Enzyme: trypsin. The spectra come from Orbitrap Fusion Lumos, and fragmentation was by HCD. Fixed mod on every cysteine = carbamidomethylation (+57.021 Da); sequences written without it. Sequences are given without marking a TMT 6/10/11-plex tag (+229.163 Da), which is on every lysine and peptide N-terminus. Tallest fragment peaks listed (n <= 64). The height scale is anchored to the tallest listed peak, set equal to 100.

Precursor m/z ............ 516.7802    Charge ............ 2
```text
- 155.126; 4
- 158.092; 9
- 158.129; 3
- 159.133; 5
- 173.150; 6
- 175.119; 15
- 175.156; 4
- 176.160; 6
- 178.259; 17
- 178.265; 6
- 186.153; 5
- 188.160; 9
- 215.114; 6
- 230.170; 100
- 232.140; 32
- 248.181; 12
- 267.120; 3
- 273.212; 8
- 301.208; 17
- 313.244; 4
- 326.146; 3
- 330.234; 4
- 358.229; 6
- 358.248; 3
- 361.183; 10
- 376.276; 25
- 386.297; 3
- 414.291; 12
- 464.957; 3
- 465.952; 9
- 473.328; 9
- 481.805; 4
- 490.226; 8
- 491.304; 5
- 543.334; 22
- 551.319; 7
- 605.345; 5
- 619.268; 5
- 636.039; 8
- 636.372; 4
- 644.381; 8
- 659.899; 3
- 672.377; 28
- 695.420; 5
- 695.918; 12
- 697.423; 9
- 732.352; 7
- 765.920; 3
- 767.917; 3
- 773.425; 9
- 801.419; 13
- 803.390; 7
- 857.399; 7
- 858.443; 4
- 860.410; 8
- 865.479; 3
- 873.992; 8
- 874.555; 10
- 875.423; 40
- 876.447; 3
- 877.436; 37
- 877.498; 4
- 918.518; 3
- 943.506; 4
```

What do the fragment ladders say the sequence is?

A neutral mass of 1031.546 Da follows from the precursor at m/z 516.7802 with charge 2+.

Here is the y series, read from the C-terminus and starting from water plus a proton (19.018):
y1 175.119: +156.101 = R
y2 232.140: +57.021 = G
y3 361.183: +129.043 = E
y4 490.226: +129.043 = E
y5 619.268: +129.042 = E
y6 732.352: +113.084 = L/I
Between the last y ion and the whole peptide (MH+): 300.20 = A with the terminal +229.16

Reading from the N-terminal end, the b series starts at a proton (1.007):
b1 301.208: +300.201 = A with the terminal +229.16
b2 414.291: +113.083 = L/I
b3 543.334: +129.043 = E
b4 672.377: +129.043 = E
b5 801.419: +129.042 = E
b6 858.443: +57.024 = G
What remains between the final b ion and the whole peptide (MH+, less water)? 156.10 = R

Peptide: ALEEEGR | calculated mass: 1031.545 Da. The steps do not tell L from I, so the letters chosen there are not shown by the ladders.

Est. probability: 99%
Interpreted peaks:
  158.09 y1-17
  175.12 y1
  215.11 y2-17
  230.17 cleaved tag
  232.14 y2
  273.21 a1
  301.21 b1
  361.18 y3
  386.30 a2
  414.29 b2
  490.23 y4
  543.33 b3
  619.27 y5
  644.38 a4
  672.38 b4
  732.35 y6
  773.43 a5
  801.42 b5
  858.44 b6